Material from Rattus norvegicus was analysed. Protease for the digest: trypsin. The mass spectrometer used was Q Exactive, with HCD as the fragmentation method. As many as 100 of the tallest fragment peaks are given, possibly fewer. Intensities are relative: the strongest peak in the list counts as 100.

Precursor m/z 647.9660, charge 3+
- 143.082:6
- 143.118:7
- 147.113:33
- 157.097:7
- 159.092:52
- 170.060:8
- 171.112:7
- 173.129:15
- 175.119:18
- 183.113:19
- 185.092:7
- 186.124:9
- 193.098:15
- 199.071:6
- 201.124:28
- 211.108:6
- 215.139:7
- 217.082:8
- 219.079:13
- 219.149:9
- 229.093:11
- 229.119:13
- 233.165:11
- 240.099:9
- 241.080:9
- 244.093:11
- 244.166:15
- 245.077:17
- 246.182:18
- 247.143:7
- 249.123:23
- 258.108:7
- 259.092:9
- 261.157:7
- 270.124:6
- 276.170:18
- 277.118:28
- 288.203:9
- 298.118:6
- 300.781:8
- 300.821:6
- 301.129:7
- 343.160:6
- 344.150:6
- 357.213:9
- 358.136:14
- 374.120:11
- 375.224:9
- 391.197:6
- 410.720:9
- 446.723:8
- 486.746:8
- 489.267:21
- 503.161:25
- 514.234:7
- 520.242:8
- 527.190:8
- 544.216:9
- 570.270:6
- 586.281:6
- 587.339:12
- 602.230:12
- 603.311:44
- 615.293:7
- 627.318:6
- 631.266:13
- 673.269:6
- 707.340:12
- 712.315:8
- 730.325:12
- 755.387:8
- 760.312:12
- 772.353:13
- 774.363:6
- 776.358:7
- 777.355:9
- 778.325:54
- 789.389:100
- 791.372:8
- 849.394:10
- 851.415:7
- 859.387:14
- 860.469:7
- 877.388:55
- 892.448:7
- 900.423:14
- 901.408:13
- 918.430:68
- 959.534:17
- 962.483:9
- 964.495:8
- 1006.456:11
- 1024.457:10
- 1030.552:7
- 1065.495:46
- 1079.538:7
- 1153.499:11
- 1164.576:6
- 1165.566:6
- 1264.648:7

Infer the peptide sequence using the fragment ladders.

With a charge of 3+, the precursor at m/z 647.9660 amounts to 1940.876 Da as a neutral molecule.

y series, read from the C-terminus, starting from water plus a proton (19.018):
y1 147.113: +128.095 = K
y2 246.182: +99.069 = V
y3 375.224: +129.042 = E
y4 489.267: +114.043 = N
y5 603.311: +114.044 = N
y6 789.389: +186.078 = W
y7 918.430: +129.041 = E
y8 1065.495: +147.065 = F
y9 1164.576: +99.081 = V
From the last y ion up to MH+: 777.31 = a stretch that the mass alone does not identify

b ladder (N-terminus first), start = proton (1.007):
b2 276.170: +275.163 = possibly F + K
b3 391.197: +115.027 = tentatively D
b4 520.242: +129.045 = E
b6 778.325: +258.083 = tentatively E + E
b7 877.388: +99.063 = V
b8 1024.457: +147.069 = F
b9 1153.499: +129.042 = E

So far the sequence reads [gap 275.163][gap 115.027]E[gap 258.083]VFEWNNEVK, with masses in place of the unread parts.

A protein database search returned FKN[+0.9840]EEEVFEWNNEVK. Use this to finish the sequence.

- FK: calculated 275.163, observed 275.163
- N[+0.9840]: calculated 115.027, observed 115.027
- EE: calculated 258.085, observed 258.083
Whole peptide: calculated 1940.879 Da, measured 1940.876.

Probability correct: 99%
Assignments:
789.389: y6
918.430: y7
877.388: b7
778.325: b6
159.092: imm(W)
1065.495: y8
603.311: y5
147.113: y1
277.118: int FE
201.124: int EV-CO
503.161: int N[+0.9840]EEE
249.123: int FE-CO
489.267: y4
246.182: y2
276.170: b2
245.077: int N[+0.9840]E
900.423: y7-H2O
358.136: int NNE
859.387: b7-H2O
901.408: y7-NH3
229.119: int EV
772.353: y6-NH3
631.266: b5-H2O
760.312: b6-H2O
1153.499: b9
244.093: int NE
229.093: int NN
1006.456: b8-H2O
374.120: int N[+0.9840]EE
849.394: a7
1024.457: b8
219.149: int VF-CO
544.216: int EWNN
375.224: y3
259.092: int EE
241.080: int EE-H2O
357.213: y3-H2O
217.082: int N[+0.9840]E-CO
520.242: b4
301.129: int WN
247.143: int VF
776.358: y12²⁺
343.160: int NEV
586.281: y5-NH3
391.197: b3
211.108: int EV-H2O
1164.576: y9